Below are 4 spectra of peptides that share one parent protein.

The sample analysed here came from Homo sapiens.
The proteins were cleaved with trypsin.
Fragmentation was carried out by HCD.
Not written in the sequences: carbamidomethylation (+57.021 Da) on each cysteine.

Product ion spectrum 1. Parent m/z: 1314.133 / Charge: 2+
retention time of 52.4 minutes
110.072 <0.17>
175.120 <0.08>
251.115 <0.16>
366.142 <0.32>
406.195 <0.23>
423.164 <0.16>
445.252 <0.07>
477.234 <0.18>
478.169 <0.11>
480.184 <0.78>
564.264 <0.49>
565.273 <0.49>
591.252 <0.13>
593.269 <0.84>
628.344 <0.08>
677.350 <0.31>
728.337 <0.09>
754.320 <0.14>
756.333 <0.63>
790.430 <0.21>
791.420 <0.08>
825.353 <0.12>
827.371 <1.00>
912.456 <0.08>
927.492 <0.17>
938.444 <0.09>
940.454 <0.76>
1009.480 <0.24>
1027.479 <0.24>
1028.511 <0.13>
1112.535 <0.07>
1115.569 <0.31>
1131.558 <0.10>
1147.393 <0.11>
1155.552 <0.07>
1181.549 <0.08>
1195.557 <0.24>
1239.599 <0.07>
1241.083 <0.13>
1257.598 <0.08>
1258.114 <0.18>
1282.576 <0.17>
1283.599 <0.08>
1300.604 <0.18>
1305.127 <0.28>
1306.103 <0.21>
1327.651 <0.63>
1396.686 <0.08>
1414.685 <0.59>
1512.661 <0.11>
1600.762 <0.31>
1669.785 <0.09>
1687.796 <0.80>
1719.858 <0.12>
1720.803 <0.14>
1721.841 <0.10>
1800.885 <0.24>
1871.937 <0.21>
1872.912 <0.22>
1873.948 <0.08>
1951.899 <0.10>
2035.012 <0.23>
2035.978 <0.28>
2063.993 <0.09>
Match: (+42.01)-AHDGGIYAISWSPDSTHLLSASGDK - high, 99%
Assigned peaks: 110.072 Imm-H, 251.115 b2, 366.142 b3, 406.195 y4, 423.164 b4, 477.234 y5, 480.184 b5, 564.264 y6, 565.273 a6, 593.269 b6, 677.350 y7, 728.337 a7, 756.333 b7, 790.430 y8, 827.371 b8, 912.456 a9, 927.492 y9, 940.454 b9, 1009.480 b10-H2O, 1027.479 b10, 1115.569 y11, 1131.558 y22++, 1195.557 b11-H2O, 1241.083 b24++, 1257.598 y24++, 1282.576 b12-H2O, 1300.604 b12, 1305.127 precursor-H2O++, 1327.651 y13, 1396.686 y14-H2O, 1414.685 y14, 1600.762 y15, 1669.785 y16-H2O, 1687.796 y16, 1800.885 y17, 1871.937 y18, 2063.993 b19

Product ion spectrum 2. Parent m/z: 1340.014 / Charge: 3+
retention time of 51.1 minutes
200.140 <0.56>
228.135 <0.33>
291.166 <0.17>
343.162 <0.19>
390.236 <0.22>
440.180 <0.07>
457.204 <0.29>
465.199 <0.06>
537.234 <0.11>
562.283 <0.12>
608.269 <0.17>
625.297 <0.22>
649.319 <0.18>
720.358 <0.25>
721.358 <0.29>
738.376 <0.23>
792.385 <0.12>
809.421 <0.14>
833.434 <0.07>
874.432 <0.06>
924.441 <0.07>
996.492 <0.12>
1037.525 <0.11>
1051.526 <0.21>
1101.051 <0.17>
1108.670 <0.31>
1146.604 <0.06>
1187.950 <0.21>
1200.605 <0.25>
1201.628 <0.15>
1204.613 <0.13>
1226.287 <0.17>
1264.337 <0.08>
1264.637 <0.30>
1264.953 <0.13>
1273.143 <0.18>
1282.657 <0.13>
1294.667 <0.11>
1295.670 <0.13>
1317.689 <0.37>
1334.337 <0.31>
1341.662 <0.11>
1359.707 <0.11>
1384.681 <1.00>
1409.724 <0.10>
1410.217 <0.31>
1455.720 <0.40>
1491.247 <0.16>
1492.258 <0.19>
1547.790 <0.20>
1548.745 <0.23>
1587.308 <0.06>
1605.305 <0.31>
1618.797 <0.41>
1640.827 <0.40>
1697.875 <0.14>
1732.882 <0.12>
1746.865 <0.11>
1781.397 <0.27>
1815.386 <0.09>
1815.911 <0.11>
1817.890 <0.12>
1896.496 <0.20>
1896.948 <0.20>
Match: NIDNPALADIYTEHAHQVVVAKYAPSGFYIASGDVSGK - high, 99%
Assigned peaks: 200.140 a2, 228.135 b2, 291.166 y3, 343.162 b3, 390.236 y4, 440.180 b4-NH3, 457.204 b4, 537.234 b5-NH3, 562.283 y6, 608.269 b6-NH3, 625.297 b6, 649.319 y7, 720.358 y8, 721.358 b7-NH3, 738.376 b7, 792.385 b8-NH3, 809.421 b8, 833.434 y9, 924.441 b9, 996.492 y10, 1037.525 b10, 1051.526 b19++, 1101.051 b20++, 1200.605 b11, 1273.143 b23-H2O++, 1294.667 y25++, 1317.689 b24++, 1334.337 precursor-NH3+++, 1384.681 y14, 1409.724 b26++, 1410.217 b26++ isotope, 1455.720 y15, 1491.247 y28++, 1547.790 y29++, 1605.305 y30++, 1618.797 y16, 1640.827 y31++, 1732.882 y33++, 1746.865 y17, 1781.397 y34++, 1817.890 y18

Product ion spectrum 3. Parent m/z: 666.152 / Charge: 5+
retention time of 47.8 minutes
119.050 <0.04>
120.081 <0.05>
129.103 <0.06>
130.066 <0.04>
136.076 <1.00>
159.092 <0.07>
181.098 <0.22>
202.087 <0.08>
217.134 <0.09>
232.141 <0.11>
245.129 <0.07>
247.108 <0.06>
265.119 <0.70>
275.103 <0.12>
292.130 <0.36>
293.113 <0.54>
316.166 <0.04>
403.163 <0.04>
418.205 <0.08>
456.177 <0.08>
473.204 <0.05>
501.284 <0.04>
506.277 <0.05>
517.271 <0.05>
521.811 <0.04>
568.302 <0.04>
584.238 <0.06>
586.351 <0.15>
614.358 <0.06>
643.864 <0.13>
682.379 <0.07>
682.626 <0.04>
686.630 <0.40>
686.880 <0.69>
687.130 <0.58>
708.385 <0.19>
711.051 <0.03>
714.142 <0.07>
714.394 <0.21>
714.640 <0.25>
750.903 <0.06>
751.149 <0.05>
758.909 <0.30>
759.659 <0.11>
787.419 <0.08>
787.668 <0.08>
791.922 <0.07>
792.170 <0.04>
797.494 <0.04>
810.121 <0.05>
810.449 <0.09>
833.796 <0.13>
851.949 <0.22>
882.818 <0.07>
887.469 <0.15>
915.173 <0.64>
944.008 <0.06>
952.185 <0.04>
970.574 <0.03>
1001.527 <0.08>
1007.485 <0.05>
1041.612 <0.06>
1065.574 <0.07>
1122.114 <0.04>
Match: YEYQPFAGKIKDIAWTEDSKRIAVVGEGR - high, 99%
Assigned peaks: 120.081 Imm-F, 136.076 Imm-Y, 159.092 Imm-W, 181.098 y3++, 217.134 internal-PF-CO, 232.141 y2, 245.129 internal-PF, 265.119 a2, 275.103 b2-H2O, 292.130 internal-YQ, 293.113 b2, 316.166 internal-PFA, 418.205 y4, 456.177 b3, 501.284 internal-PFAGK, 506.277 y14+++, 517.271 y5, 568.302 y15+++, 584.238 b4, 586.351 y11++, 643.864 y12++, 708.385 y13++, 758.909 y14++, 810.121 y22+++, 810.449 y22+++ isotope, 833.796 y23+++, 851.949 y15++, 882.818 y24+++, 887.469 y16++, 915.173 y25+++, 944.008 y17++, 1001.527 y18++, 1065.574 y19++, 1122.114 y20++

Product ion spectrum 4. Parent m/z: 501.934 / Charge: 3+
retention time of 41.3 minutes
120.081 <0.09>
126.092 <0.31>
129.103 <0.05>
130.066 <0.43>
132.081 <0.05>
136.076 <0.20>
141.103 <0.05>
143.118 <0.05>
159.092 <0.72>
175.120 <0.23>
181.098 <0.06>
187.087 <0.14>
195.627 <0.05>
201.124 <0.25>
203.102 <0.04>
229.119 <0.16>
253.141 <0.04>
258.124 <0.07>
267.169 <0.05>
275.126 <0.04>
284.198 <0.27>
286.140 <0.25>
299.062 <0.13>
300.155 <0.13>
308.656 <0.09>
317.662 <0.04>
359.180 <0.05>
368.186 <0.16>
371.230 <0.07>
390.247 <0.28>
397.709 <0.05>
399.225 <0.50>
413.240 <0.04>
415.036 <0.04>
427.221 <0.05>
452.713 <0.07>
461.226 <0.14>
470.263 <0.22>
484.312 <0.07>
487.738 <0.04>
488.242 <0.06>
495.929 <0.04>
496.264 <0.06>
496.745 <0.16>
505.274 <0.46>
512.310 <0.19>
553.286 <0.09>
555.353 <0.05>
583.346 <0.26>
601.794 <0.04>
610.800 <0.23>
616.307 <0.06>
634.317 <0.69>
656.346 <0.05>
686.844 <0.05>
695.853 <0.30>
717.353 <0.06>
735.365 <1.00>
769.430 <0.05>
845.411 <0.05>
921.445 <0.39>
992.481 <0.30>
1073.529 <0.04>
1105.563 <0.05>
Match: (+42.01)-IKDIAWTEDSKR - high, 99%
Assigned peaks: 159.092 Imm-W, 175.120 y1, 195.627 y3++, 201.124 internal-DI-CO, 229.119 internal-DI, 253.141 y4++, 258.124 internal-AW, 267.169 b2-NH3, 284.198 b2, 300.155 internal-DIA, 308.656 y5-H2O++, 317.662 y5++, 359.180 y6-H2O++, 368.186 y6++, 371.230 a3, 390.247 y3, 399.225 b3, 452.713 y7-NH3++, 461.226 y7++, 484.312 a4, 487.738 y8-H2O++, 495.929 precursor-H2O+++, 496.264 precursor-H2O+++ isotope, 496.745 y8++, 505.274 y4, 512.310 b4, 553.286 y9++, 555.353 a5, 583.346 b5, 601.794 y10-H2O++, 610.800 y10++, 616.307 y5-H2O, 634.317 y5, 717.353 y6-H2O, 735.365 y6, 769.430 b6, 921.445 y7, 992.481 y8, 1105.563 y9

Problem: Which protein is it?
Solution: WD repeat-containing protein 1 (WDR1, O75083).

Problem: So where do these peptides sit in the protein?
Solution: NIDNPALADIYTEHAHQVVVAKYAPSGFYIASGDVSGK (44-81), YEYQPFAGKIKDIAWTEDSKRIAVVGEGR (96-124), IKDIAWTEDSKR (105-116), AHDGGIYAISWSPDSTHLLSASGDK (232-256).

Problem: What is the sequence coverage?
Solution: 92 of the 606 residues, or 15%.